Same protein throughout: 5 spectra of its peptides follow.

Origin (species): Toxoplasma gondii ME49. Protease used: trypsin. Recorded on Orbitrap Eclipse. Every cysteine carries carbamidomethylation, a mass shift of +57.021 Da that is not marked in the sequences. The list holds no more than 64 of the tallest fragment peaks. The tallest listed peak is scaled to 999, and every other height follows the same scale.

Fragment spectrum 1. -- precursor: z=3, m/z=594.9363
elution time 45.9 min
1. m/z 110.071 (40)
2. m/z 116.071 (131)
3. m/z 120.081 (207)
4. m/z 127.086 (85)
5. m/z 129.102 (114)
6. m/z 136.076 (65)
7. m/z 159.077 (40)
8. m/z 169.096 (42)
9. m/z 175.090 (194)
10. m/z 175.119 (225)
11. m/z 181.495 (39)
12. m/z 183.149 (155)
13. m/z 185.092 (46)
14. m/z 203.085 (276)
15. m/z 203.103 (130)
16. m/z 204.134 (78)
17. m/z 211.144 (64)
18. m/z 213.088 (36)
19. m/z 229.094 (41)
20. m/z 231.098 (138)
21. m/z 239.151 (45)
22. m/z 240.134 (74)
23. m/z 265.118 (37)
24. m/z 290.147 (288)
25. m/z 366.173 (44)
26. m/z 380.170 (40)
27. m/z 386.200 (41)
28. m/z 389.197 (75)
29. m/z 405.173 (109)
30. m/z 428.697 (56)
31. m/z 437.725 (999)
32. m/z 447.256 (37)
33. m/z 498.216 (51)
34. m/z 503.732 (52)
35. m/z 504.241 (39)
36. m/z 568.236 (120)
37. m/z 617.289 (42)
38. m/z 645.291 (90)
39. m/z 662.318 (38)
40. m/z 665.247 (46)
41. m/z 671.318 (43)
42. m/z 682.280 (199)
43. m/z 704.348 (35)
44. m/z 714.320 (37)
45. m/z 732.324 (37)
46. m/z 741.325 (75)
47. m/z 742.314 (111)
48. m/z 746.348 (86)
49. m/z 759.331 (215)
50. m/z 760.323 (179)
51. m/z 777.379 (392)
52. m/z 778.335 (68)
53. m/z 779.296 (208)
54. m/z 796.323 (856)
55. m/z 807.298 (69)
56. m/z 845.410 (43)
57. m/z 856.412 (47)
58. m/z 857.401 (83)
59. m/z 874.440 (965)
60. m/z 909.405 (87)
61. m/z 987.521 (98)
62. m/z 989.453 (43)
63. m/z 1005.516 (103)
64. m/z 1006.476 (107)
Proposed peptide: QKEEFDPINNYDDR
Certainty: secure
Peak annotations: 120.081: b2-H2O 2+ | 136.076: imm(Y) | 175.119: y1 | 185.092: b3-NH3 2+ | 239.151: b2-H2O | 240.134: b2-NH3 | 290.147: y2 | 380.170: b6-H2O 2+ | 386.200: b3 | 405.173: y3 | 428.697: b7-H2O 2+ | 498.216: b4-NH3 | 503.732: y8 2+ | 568.236: y4 | 645.291: b5-NH3 | 662.318: b5 | 665.247: y5-NH3 | 682.280: y5 | 759.331: b6-H2O | 779.296: y6-NH3 | 796.323: y6 | 909.405: y7

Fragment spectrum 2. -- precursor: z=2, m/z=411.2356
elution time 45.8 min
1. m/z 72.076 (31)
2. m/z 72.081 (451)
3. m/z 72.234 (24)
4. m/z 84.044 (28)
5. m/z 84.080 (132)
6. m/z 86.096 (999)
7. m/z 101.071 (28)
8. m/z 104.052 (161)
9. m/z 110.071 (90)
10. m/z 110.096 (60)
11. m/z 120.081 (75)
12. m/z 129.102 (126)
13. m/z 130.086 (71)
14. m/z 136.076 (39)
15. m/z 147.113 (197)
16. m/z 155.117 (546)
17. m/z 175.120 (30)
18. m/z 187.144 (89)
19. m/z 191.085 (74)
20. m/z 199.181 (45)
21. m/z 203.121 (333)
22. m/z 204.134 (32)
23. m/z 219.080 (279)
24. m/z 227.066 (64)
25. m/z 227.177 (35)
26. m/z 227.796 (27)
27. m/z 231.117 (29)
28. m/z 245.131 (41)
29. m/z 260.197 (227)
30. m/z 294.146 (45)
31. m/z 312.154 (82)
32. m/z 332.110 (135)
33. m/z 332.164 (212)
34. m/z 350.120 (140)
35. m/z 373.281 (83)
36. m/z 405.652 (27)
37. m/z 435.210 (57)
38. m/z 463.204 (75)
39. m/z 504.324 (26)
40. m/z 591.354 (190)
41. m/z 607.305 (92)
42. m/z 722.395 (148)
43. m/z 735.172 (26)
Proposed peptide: VMSMIIK
Certainty: secure
Peak annotations: 72.081: imm(V) | 84.080: imm(K-NH3) | 86.096: imm(L/I) | 104.052: imm(M) | 129.102: y1-H2O | 130.086: y1-NH3 | 147.113: y1 | 191.085: MS-CO internal | 199.181: II-CO internal | 203.121: a2 | 219.080: MS internal | 227.177: II internal | 231.117: b2 | 245.131: MI internal | 260.197: y2 | 332.110: MSM-H2O internal | 332.164: SMI internal | 350.120: MSM internal | 373.281: y3 | 463.204: MSMI internal | 504.324: y4 | 591.354: y5 | 722.395: y6

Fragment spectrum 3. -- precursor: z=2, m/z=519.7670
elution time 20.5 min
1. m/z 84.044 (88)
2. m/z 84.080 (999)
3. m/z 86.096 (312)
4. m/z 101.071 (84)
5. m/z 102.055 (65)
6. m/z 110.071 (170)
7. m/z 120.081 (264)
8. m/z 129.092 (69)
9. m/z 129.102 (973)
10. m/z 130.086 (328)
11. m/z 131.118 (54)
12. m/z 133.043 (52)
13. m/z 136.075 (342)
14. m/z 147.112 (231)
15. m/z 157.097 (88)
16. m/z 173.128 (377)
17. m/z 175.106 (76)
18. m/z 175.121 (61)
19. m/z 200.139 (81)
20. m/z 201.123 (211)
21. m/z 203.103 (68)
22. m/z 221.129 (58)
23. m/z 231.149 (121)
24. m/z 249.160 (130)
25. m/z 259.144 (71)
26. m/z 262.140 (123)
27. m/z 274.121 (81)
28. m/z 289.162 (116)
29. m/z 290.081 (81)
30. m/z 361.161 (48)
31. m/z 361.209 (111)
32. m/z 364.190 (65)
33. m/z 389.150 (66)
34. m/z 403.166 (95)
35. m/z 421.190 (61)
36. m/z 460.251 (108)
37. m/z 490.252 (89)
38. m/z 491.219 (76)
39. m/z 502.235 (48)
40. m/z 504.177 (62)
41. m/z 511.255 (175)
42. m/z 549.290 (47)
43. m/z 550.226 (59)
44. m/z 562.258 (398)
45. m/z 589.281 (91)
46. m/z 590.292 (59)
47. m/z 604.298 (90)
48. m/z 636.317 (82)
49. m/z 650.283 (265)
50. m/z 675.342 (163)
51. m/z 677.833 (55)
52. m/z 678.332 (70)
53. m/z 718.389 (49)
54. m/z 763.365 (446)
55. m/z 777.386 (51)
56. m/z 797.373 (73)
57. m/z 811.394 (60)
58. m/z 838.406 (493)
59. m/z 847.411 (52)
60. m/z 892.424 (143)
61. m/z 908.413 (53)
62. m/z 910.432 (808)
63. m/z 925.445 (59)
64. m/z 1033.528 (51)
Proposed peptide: KFLCEVDK
Certainty: secure
Peak annotations: 84.044: imm(E-H2O) | 84.080: imm(K-NH3) | 86.096: imm(L/I) | 102.055: imm(E) | 120.081: imm(F) | 129.102: y1-H2O | 130.086: y1-NH3 | 133.043: imm(C(cam)) | 147.112: y1 | 259.144: b2-NH3 | 262.140: y2 | 361.209: y3 | 389.150: CEV internal | 403.166: LCE internal | 421.190: FLC internal | 490.252: y4 | 502.235: LCEV internal | 504.177: CEVD internal | 511.255: precursor-NH3 2+ | 549.290: b4 | 650.283: y5 | 678.332: b5 | 763.365: y6 | 777.386: b6 | 892.424: b7 | 910.432: y7

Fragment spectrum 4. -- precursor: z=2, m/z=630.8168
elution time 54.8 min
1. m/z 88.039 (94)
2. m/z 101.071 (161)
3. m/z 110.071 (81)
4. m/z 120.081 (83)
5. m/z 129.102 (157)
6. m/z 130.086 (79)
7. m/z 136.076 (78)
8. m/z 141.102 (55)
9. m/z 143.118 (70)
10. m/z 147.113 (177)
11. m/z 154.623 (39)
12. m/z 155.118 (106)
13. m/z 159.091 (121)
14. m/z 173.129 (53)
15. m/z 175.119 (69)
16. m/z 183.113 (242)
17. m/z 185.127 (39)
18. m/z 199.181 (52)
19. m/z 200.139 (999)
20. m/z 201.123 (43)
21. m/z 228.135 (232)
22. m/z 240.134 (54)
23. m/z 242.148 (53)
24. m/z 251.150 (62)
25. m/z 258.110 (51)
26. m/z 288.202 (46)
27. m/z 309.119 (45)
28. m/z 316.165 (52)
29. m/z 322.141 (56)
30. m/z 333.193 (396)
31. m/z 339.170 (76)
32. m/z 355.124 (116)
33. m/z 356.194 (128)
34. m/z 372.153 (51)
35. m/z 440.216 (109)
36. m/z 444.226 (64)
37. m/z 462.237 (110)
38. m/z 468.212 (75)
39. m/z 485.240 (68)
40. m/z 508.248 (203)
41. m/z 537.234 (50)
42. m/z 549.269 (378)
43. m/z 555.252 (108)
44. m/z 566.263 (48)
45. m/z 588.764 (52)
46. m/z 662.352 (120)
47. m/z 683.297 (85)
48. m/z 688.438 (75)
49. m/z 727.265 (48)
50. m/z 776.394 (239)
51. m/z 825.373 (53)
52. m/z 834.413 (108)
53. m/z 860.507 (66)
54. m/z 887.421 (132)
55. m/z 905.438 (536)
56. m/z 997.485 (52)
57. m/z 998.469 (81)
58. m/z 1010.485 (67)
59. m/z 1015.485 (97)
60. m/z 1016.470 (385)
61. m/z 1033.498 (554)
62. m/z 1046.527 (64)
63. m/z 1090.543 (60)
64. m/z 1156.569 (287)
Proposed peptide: NLQENISEWK
Certainty: secure
Peak annotations: 101.071: imm(Q) | 129.102: y1-H2O | 130.086: y1-NH3 | 147.113: y1 | 159.091: imm(W) | 173.129: IS-CO internal | 183.113: IS-H2O internal | 200.139: a2 | 201.123: IS internal | 228.135: b2 | 242.148: LQ internal | 258.110: QE internal | 316.165: y2-NH3 | 333.193: y2 | 339.170: b3-NH3 | 356.194: b3 | 372.153: QEN internal | 444.226: y3-H2O | 462.237: y3 | 468.212: b4-NH3 | 485.240: b4 | 508.248: y8-H2O 2+ | 549.269: y4 | 662.352: y5 | 776.394: y6 | 887.421: y7-H2O | 905.438: y7 | 1015.485: y8-H2O | 1016.470: y8-NH3 | 1033.498: y8

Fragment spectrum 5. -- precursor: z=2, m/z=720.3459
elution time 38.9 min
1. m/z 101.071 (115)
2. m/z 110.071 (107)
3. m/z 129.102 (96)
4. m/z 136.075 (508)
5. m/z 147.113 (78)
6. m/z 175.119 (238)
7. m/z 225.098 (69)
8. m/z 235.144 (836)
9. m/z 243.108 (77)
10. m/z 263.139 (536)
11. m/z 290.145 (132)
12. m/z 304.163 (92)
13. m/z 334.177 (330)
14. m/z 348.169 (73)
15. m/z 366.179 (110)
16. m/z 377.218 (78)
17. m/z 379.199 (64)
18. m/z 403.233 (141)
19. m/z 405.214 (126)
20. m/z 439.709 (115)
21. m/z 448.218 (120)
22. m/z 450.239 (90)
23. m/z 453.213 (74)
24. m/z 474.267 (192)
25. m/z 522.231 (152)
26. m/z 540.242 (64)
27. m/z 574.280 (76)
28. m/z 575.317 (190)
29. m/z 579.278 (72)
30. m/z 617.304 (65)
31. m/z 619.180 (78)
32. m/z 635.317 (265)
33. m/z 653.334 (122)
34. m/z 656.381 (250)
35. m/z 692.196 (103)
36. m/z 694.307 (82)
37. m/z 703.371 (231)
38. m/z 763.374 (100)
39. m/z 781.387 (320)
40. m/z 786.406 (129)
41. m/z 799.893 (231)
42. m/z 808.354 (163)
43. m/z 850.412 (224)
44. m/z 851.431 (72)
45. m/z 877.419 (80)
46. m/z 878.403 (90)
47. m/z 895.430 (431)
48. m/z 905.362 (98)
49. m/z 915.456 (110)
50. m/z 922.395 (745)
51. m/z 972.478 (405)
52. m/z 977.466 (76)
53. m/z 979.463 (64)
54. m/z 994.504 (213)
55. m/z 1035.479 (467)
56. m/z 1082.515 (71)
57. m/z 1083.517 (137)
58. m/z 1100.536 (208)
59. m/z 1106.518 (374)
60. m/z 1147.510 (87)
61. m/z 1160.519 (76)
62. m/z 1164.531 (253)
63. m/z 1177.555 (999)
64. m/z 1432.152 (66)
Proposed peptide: YVAAINNDEATMK
Certainty: secure
Peak annotations: 129.102: y1-H2O | 136.075: imm(Y) | 147.113: y1 | 235.144: a2 | 263.139: b2 | 334.177: b3 | 377.218: a4 | 379.199: y3 | 405.214: b4 | 450.239: y4 | 579.278: y5 | 694.307: y6 | 808.354: y7 | 905.362: y8-NH3 | 922.395: y8 | 1035.479: y9 | 1106.518: y10 | 1160.519: y11-NH3 | 1177.555: y11
Probably mixed in: EVHSSIQNVQGEM[Oxidation]QTALDR, charge 3, m/z 720.01; its peaks: 175.119: y1 | 290.145: y2 | 366.179: b3 | 403.233: y3 | 453.213: b4 | 474.267: y4 | 540.242: b5 | 575.317: y5 | 703.371: y6 | 781.387: b7 | 850.412: y7 | 895.430: b8 | 1164.531: y10

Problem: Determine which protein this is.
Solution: Phosphodiesterase (TGME49_280410, A0A125YZR8).

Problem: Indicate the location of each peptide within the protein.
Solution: YVAAINNDEATMK (374-386), KFLCEVDK (798-805), QKEEFDPINNYDDR (941-954), VMSMIIK (957-963), NLQENISEWK (1056-1065).

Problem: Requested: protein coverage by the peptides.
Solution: 52 out of 1085 residues (5%).